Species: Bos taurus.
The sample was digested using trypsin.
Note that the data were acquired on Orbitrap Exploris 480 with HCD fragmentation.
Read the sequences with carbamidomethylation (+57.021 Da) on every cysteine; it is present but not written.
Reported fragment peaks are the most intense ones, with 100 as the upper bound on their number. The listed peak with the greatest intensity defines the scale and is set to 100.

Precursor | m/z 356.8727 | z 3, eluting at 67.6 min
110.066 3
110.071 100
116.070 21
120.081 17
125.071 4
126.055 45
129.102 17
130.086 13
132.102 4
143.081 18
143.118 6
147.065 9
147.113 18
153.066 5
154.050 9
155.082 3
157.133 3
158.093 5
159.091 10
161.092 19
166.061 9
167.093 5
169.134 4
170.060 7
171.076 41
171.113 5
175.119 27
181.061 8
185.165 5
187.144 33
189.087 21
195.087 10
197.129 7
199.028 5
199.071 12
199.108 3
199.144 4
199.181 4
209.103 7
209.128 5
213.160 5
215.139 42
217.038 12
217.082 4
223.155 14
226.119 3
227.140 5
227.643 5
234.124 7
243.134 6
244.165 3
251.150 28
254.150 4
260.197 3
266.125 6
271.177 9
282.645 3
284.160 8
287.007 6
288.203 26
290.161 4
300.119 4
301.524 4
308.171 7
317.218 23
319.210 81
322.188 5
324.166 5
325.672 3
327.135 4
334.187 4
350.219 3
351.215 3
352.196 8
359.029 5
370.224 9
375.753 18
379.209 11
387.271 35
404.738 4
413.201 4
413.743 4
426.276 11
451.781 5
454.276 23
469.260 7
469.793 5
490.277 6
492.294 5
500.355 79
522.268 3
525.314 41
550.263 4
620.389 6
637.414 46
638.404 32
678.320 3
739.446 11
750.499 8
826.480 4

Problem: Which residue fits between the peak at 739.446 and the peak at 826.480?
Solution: Observed difference: 87.034. Matching residue: serine (S). Residue mass: 87.032.

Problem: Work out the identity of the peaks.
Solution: y1 = 147.113 | y2 = 260.197 | y3 = 317.218 | y4 = 454.276 | y4(2+) = 227.643 | y5 = 525.314 | y6 = 638.404 | y7 = 739.446 | y7(2+) = 370.224 | y8 = 826.480 | y8(2+) = 413.743 | b2 = 243.134 | y1-18 = 129.102 | y1-17 = 130.086 | y8-18(2+) = 404.738 | y9-18(2+) = 469.260 | b4-18 = 413.201 | a2 = 215.139 | AHG internal = 266.125 | HGL internal = 308.171 | LAH internal = 322.188 | LAHG internal = 379.209 | immonium H = 110.071

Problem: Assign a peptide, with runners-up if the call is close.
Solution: LESTLAHGLK (confidence 0.99)

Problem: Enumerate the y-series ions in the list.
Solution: y1, y2, y3, y4, y5, y6, y7 and y8.

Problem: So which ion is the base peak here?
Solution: The peak at m/z 110.071 is immonium H: the immonium ion of histidine.

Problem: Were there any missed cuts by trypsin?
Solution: The peptide contains none.

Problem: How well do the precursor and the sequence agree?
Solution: Taking 356.8731 as the calculated m/z, the error equals -1.2 ppm.